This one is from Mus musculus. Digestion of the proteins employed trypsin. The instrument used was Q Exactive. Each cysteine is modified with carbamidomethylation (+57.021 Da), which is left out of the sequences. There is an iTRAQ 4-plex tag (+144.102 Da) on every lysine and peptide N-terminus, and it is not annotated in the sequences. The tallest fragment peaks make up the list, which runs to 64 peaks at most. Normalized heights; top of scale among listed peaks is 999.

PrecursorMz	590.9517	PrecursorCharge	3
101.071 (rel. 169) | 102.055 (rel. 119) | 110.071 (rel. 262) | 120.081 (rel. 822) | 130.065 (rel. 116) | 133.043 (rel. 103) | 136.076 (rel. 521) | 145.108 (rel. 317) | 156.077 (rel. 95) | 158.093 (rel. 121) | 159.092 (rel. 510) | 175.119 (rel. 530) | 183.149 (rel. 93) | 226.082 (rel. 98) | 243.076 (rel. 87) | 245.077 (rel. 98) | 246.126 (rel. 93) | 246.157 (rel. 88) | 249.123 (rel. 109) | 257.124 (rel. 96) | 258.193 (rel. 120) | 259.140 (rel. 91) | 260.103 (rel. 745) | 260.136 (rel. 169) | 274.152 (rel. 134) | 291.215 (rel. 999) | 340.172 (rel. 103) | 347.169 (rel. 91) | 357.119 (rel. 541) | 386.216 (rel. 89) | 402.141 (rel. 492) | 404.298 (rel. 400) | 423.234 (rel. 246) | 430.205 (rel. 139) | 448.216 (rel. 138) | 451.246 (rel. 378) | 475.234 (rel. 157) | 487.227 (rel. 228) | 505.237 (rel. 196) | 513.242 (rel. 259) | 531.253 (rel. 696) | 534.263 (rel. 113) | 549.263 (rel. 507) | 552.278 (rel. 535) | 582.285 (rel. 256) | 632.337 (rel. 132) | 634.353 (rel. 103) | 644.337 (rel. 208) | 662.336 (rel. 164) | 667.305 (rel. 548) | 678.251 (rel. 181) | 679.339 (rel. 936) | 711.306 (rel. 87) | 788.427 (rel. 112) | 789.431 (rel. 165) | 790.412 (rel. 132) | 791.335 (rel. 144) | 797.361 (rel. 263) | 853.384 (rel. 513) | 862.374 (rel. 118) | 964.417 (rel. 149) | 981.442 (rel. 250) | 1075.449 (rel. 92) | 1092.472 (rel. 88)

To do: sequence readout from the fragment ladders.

The precursor at m/z 590.9517 with charge 3+ has a neutral mass of 1769.833 Da.

For the y series, read from the C-terminus and start from water plus a proton (19.018):
y1 175.119: +156.101 = R
y3 423.234: +248.115 = maybe F + T; order not shown
y4 552.278: +129.044 = E
y5 667.305: +115.027 = D
y6 853.384: +186.079 = W
y7 981.442: +128.058 = Q
The last y ion falls 789.40 short of MH+, which corresponds to a gap (residues unknown)

Stepping through the b ions from the N-terminus, beginning from a proton (1.007):
b1 260.136: +259.129 = D with the terminal +144.10
b2 347.169: +87.033 = S
b3 448.216: +101.047 = T
b4 549.263: +101.047 = T
b6 790.412: +241.149 = maybe L/I + Q; order not shown

Partial sequence: DSTT[241.149]QWDE[248.115]R.

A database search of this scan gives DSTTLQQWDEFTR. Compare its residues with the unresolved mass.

LQ weighs 241.143, for the gap of 241.149.
FT weighs 248.116, for the gap of 248.115.
Its calculated mass is 1769.834 Da, and the precursor gives 1769.833.

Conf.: 0.99
Fragment matches: 101.071: immonium Q | 102.055: immonium E | 120.081: immonium F | 145.108: intact tag | 158.093: y1-NH3 | 159.092: immonium W | 175.119: y1 | 245.077: internal DE | 249.123: internal FT | 257.124: internal QQ | 259.140: y2-NH3 | 260.136: b1 | 347.169: b2 | 423.234: y3 | 430.205: b3-H2O | 448.216: b3 | 531.253: b4-H2O | 534.263: y4-H2O | 549.263: b4 | 552.278: y4 | 644.337: b5-H2O | 667.305: y5 | 790.412: b6 | 853.384: y6 | 964.417: y7-NH3 | 981.442: y7 | 1092.472: y8-NH3